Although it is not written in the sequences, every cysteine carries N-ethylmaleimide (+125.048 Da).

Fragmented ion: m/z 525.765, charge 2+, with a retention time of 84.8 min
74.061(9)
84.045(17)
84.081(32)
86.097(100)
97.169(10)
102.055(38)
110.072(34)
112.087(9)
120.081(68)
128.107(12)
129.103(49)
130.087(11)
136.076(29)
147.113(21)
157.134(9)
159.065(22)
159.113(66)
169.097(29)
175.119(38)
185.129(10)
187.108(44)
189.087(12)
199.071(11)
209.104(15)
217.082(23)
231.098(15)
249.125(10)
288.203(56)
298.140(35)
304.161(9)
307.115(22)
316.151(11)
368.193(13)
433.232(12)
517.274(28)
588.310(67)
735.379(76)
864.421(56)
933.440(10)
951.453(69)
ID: VSEFANDLR (confidence 0.99)
Calculated monoisotopic mass: 1049.5142 Da
Share of listed intensity explained: 73%
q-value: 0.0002
Protein's organism: Drosophila melanogaster
Order not fixed by the main ion series: N6-D7
What each peak is:
84.045	imm. E-H2O
86.097	imm. L/I
102.055	imm. E
112.087	imm. R-NH3
120.081	imm. F
159.113	a2
169.097	b2-H2O
175.119	y1
187.108	b2
189.087	internal SE-CO
199.071	internal SE-H2O
217.082	internal SE
288.203	y2
298.140	b3-H2O
316.151	b3
368.193	y6++
517.274	y4
588.310	y5
735.379	y6
864.421	y7
933.440	y8-H2O
951.453	y8

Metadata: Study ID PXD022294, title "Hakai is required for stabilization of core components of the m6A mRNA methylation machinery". Sample source (organism): Drosophila melanogaster. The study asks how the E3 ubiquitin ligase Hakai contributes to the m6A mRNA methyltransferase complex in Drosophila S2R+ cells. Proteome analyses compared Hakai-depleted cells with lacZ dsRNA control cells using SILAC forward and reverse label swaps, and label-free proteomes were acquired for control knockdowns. Experimental condition: strain: S2R+; material: cells; genotype: control knockdown (lacZ dsRNA). Proteolysis was carried out with trypsin. Instrument = Q Exactive Plus; fragmentation = HCD.